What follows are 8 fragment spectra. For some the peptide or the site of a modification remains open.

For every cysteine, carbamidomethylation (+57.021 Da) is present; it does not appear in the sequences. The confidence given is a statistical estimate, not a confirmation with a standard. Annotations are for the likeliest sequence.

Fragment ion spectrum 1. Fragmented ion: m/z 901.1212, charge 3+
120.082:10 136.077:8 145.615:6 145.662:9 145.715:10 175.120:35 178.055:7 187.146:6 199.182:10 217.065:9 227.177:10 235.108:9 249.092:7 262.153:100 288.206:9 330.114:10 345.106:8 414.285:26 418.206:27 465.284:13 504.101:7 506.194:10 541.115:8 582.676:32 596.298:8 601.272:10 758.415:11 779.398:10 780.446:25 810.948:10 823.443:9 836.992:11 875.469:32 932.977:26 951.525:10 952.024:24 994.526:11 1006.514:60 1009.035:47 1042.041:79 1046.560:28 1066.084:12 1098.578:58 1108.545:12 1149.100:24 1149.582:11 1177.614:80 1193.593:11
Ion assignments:
175.120 → y1 +R
418.206 → y3 +QD
810.948 → y13^2
875.469 → y14^2 +E
932.977 → y15^2 +D
1006.514 → y16^2 +F
1042.041 → y17^2 +A
1098.578 → y18^2 +L
1149.100 → y19^2 +T
1177.614 → y20^2 +G
506.194 → b5
330.114 → b3-H2O
601.272 → b6-H2O
199.182 → internal LI-CO
227.177 → internal LI
120.082 → Imm-F
136.077 → Imm-Y
Likeliest peptide: (ac)-ASM(ox)GTLAFDEYGRPFLIIKDQDR
Confidence: 90%
PTMs: acetylation on the N-terminus and oxidation on M3
Backbone bonds with an ion: 10 of 22
Protein's organism: Homo sapiens
Measured neutral mass: 2700.342 Da
Residues whose order the peaks leave open: A1-M3, Y11-D20, Q21-D22

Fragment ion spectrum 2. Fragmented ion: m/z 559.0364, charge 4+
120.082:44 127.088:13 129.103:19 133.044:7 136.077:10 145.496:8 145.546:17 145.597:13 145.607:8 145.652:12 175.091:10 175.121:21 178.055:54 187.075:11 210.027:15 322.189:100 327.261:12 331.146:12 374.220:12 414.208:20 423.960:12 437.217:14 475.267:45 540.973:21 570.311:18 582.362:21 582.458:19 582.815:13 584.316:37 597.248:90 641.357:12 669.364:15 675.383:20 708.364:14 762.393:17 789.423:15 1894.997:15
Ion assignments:
175.121 → y1 +R
322.189 → y2 +F
437.217 → y3 +D
597.248 → y4 +C
584.316 → b12^2
669.364 → b14^2 +LG
762.393 → b16^2 +EG
331.146 → internal GLC
120.082 → Imm-F
133.044 → Imm-C(cam)
Likeliest peptide: GKGPSGEADRLVLGEGLCDFR
Confidence: 90%
PTMs: only the fixed ones
Backbone bonds with an ion: 7 of 20
Protein's organism: Homo sapiens
Measured neutral mass: 2232.116 Da
Residues whose order the peaks leave open: G1-V12, L13-G14, E15-G16

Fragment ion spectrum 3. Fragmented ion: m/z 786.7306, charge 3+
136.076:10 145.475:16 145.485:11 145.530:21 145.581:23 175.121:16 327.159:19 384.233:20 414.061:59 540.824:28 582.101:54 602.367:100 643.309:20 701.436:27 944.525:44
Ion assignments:
175.121 → y1 +R
602.367 → y5
701.436 → y6 +V
944.525 → y8 +NE
384.233 → b3 +VQR
643.309 → b11^2
Likeliest peptide: VQRPKEESSEDENEVSNILR
Confidence: 90%
PTMs: none
Backbone bonds with an ion: 6 of 19
Protein's organism: Homo sapiens
Measured neutral mass: 2357.170 Da
Residues whose order the peaks leave open: V1-R3, P4-D11, N13-E14, S16-L19

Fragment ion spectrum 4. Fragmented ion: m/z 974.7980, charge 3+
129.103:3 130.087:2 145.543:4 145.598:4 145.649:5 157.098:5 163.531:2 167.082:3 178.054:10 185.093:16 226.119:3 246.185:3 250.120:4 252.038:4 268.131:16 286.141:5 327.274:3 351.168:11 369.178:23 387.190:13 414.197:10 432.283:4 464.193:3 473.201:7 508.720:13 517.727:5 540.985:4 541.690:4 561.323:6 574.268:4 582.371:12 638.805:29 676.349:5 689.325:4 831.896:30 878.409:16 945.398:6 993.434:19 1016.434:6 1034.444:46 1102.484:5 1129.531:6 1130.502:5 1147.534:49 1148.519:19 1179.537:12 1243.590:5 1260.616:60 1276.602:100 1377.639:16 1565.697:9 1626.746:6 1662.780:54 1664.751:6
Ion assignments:
246.185 → y2 +VK
432.283 → y4 +SV
561.323 → y5 +E
676.349 → y6 +D
878.409 → y8 +SD
993.434 → y9 +D
1179.537 → y11 +SV
1276.602 → y12 +P
638.805 → y12^2
1377.639 → y13 +T
689.325 → y13^2
1565.697 → y15 +ST
1662.780 → y16 +P
831.896 → y16^2
1034.444 → b11
517.727 → b11^2
1147.534 → b12 +I
574.268 → b12^2
1260.616 → b13 +I
129.103 → y1-H2O
130.087 → y1-NH3
387.190 → y7-H2O^2
226.119 → b2-NH3
945.398 → b10-H2O
473.201 → b10-H2O^2
1016.434 → b11-H2O
508.720 → b11-H2O^2
1129.531 → b12-H2O
1130.502 → b12-NH3
1243.590 → b13-NH3
157.098 → internal PS-CO
167.082 → internal PS-H2O
185.093 → internal PS
268.131 → internal PST-H2O
286.141 → internal PST
Likeliest peptide: NKDSGSDTASAIIPSTTPSVDSDDESVVK
Confidence: 90%
PTMs: none
Backbone bonds with an ion: 13 of 28
Protein's organism: Homo sapiens
Measured neutral mass: 2921.372 Da
Residues whose order the peaks leave open: N1-A11, S15-T16, S19-V20, S22-D23, S26-V27, V28-K29

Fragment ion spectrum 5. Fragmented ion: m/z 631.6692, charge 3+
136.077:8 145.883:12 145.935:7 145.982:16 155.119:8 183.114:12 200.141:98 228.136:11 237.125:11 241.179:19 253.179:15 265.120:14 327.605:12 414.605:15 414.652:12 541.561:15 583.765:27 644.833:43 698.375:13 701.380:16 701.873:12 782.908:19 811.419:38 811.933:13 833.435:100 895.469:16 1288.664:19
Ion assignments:
1288.664 → y11
644.833 → y11^2
701.380 → y12^2 +I
833.435 → y14^2 +YT
228.136 → b2 +IN
782.908 → b13^2
811.419 → b14^2 +G
200.141 → a2
237.125 → internal YT-CO
265.120 → internal YT
136.077 → Imm-Y
Likeliest peptide: INYTINIM(ox)ELKTNGPR
Confidence: 90%
PTMs: oxidation on M8
Backbone bonds with an ion: 5 of 15
Protein's organism: Homo sapiens
Measured neutral mass: 1891.986 Da
Residues whose order the peaks leave open: I1-N2, Y3-T4, N6-N13, P15-R16

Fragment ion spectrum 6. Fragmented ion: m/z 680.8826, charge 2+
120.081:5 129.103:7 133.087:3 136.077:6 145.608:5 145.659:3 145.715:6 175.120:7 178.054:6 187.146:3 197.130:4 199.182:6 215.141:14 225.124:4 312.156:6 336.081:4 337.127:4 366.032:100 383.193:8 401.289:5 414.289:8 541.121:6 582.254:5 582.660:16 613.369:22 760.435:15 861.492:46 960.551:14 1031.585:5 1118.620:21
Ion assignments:
175.120 → y1 +R
401.289 → y3 +II
613.369 → y5 +PD
760.435 → y6 +F
861.492 → y7 +T
960.551 → y8 +V
1031.585 → y9 +A
1118.620 → y10 +S
225.124 → b2-H2O
312.156 → b3-H2O
383.193 → b4-H2O
215.141 → a2
120.081 → Imm-F
Likeliest peptide: ELSAVTFPDIIR
Confidence: 99%
PTMs: none
Backbone bonds with an ion: 8 of 11
Protein's organism: Homo sapiens
Measured neutral mass: 1359.751 Da
Residues whose order the peaks leave open: E1-L2, P8-D9

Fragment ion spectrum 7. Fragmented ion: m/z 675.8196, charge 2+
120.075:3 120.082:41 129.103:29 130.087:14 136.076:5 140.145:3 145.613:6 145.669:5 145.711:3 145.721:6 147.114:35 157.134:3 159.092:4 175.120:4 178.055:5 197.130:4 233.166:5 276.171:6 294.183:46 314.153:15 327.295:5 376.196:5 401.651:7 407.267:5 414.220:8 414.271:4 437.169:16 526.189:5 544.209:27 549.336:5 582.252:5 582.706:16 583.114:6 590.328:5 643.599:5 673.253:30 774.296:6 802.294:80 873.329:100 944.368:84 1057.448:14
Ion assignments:
147.114 → y1 +K
294.183 → y2 +F
407.267 → y3 +L
873.329 → b7
437.169 → b7^2
944.368 → b8 +A
1057.448 → b9 +L
129.103 → y1-H2O
130.087 → y1-NH3
276.171 → y2-H2O
120.082 → Imm-F
136.076 → Imm-Y
Likeliest peptide: (pyro)-QAEM(ox)NHYALFK
Confidence: 75%
Alternative assignments: another sequence or form, probability 25%
Measured neutral mass: 1349.625 Da

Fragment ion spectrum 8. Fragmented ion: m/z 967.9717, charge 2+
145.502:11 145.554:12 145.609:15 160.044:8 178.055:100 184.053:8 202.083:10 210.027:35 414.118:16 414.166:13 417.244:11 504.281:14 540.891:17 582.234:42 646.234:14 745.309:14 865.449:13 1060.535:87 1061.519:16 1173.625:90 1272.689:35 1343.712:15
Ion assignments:
417.244 → y4
504.281 → y5 +S
1060.535 → y10
1173.625 → y11 +L
1272.689 → y12 +V
1343.712 → y13 +A
202.083 → b2 +SN
646.234 → b7-NH3
745.309 → b8-NH3
Likeliest peptide: SNSSSEAVLGQEELSAQAK
Confidence: 90%
PTMs: none
Backbone bonds with an ion: 7 of 18
Protein's organism: Homo sapiens
Measured neutral mass: 1933.929 Da
Residues whose order the peaks leave open: S1-N2, S3-E6, G10-L14, A16-K19

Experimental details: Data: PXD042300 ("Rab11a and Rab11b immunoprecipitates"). Sampled organism(s): Homo sapiens. Recorded for this sample: strain: HEK293T; material: cell lysate immunoprecipitate; genotype: transient overexpression of 3xFLAG-RAB11B; treatment: pull-down bait: FLAG-RAB11B; extract: anti-FLAG M2 immunoprecipitate, SDS-PAGE in-gel trypsin digest. Proteins were cut into peptides with trypsin. For these measurements the instrument was Q Exactive HF and fragmentation was done by HCD.